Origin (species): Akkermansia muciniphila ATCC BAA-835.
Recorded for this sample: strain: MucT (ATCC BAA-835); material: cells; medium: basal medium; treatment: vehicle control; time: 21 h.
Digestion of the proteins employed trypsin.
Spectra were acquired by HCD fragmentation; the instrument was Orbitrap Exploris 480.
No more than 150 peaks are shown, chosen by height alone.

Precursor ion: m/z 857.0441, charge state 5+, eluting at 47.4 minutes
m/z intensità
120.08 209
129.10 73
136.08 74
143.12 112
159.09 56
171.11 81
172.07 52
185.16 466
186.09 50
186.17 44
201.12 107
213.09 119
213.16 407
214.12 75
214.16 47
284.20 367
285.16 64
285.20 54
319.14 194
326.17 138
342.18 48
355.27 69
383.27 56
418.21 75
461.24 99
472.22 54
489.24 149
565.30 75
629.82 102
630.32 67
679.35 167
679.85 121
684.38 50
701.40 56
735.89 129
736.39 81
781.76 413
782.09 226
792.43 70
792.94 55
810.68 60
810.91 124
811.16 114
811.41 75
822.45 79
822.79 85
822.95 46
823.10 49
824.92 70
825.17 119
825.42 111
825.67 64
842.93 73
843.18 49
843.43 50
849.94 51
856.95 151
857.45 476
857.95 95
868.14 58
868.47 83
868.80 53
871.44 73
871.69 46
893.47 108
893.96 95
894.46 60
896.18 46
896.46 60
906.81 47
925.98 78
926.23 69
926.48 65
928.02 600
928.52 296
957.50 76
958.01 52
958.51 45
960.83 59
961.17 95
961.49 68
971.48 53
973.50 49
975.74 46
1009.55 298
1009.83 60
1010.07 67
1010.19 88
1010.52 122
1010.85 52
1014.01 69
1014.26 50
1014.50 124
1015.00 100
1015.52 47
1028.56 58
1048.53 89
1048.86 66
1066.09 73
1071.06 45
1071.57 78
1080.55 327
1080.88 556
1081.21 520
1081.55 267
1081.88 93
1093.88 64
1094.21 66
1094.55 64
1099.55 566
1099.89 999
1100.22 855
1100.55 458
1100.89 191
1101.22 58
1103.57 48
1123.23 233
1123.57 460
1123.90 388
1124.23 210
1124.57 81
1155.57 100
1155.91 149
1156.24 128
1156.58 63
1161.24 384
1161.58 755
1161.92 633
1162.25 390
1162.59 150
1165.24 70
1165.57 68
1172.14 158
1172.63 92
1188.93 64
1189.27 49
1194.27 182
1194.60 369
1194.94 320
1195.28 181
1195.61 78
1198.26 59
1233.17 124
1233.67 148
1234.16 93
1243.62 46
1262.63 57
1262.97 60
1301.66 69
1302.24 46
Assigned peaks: F immonium = 120.08, Y immonium = 136.08, internal VA-CO = 143.12, internal VA = 171.11, internal NG = 172.07, a2 = 185.16, internal NA = 186.09, a2 M+1 = 186.17, internal PD = 213.09, b2 = 213.16, internal VN = 214.12, b2 M+1 = 214.16, b3 = 284.20, internal AVN = 285.16, b3 M+1 = 285.20, internal NGF = 319.14, internal AVNG = 342.18, a4 = 355.27, b4 = 383.27, internal VNGF = 418.21, y10^2 = 565.30, y11^2 = 629.82, y11^2 M+1 = 630.32, y12^2 = 679.35, y12^2 M+1 = 679.85, b7-NH3 = 684.38, b7 = 701.40, y13^2 = 735.89, y13^2 M+1 = 736.39, y14^2 = 792.43, y14^2 M+1 = 792.94, y23^3 = 822.45, y23^3 M+1 = 822.79, y15^2 = 849.94, y24^3 = 868.14, y24^3 M+1 = 868.47, y24^3 M+2 = 868.80, y16^2 = 893.47, y16^2 M+1 = 893.96, y16^2 M+2 = 894.46, y18^2 = 957.50, y26^3 = 960.83, y26^3 M+1 = 961.17, y29^3 = 1080.55, y29^3 M+1 = 1080.88, y29^3 M+2 = 1081.21, y29^3 M+3 = 1081.55, y30^3 = 1099.55, y30^3 M+1 = 1099.89, y30^3 M+2 = 1100.22, y30^3 M+3 = 1100.55, y31^3 = 1123.23, y31^3 M+1 = 1123.57, y31^3 M+2 = 1123.90, y31^3 M+3 = 1124.23, y32^3 = 1161.24, y32^3 M+1 = 1161.58, y32^3 M+2 = 1161.92, y32^3 M+3 = 1162.25, y33^3 = 1194.27, y33^3 M+1 = 1194.60, y33^3 M+2 = 1194.94, y33^3 M+3 = 1195.28, y23^2 = 1233.17, y23^2 M+1 = 1233.67, y23^2 M+2 = 1234.16
Sequence: IVAVNGFVNAGPDFYDHPKVLNGASDLLVEAFGEIGRHSR
Assignment confidence: 99%
Runners-up: none close
Chemical formula: C193H294N54O57
Precursor mass error: +1.7 ppm
Explained intensity: 62%
Bond coverage: 19 of 39
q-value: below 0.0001
Organism: Akkermansia muciniphila
Neutral mass: 4280.184 Da
Order not fixed by the main ion series: I1-V2, N5-F7, P12-F14, Y15-D16, P18-N22, G23-A24, A31-R40